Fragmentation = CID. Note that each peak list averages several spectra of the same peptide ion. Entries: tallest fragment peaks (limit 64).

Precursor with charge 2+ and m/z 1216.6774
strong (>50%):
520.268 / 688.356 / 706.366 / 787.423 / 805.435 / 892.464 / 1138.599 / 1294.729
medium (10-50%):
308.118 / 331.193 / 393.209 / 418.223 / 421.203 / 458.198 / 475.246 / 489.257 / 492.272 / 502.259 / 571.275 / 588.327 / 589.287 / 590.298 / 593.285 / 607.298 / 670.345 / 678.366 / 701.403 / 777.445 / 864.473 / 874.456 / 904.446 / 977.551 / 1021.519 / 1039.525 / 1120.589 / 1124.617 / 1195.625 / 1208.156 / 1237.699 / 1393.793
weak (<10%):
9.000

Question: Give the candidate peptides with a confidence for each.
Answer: YGSLVSVVSFVGLFIYLVASPSK (99%)

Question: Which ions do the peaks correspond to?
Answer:
m/z 805.435: b8
m/z 688.356: b7-H2O
m/z 706.366: b7
m/z 520.268: b5
m/z 892.464: b9
m/z 1294.729: y12
m/z 787.423: b8-H2O
m/z 1138.599: b11
m/z 1021.519: b10-H2O
m/z 589.287: b6-H2O
m/z 607.298: b6
m/z 1124.617: y10
m/z 489.257: y5
m/z 418.223: y4
m/z 331.193: y3
m/z 492.272: a5
m/z 977.551: y9
m/z 1039.525: b10
m/z 864.473: y8
m/z 874.456: b9-H2O
m/z 590.298: b6-H2O iso1
m/z 678.366: a7
m/z 588.327: y6
m/z 701.403: y7
m/z 1393.793: y13
m/z 421.203: b4
m/z 1237.699: y11
m/z 308.118: b3
m/z 393.209: a4
m/z 502.259: b5-H2O
m/z 1195.625: b12
m/z 1208.156: precursor-NH3(2+)
m/z 777.445: a8
m/z 1120.589: b11-H2O

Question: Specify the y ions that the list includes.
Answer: y3, y4, y5, y6, y7, y8, y9, y10, y11, y12 and y13.

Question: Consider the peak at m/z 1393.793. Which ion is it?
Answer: At m/z 1393.793: y13, corresponding to the last 13 residues (VGLFIYLVASPSK), charge 1+.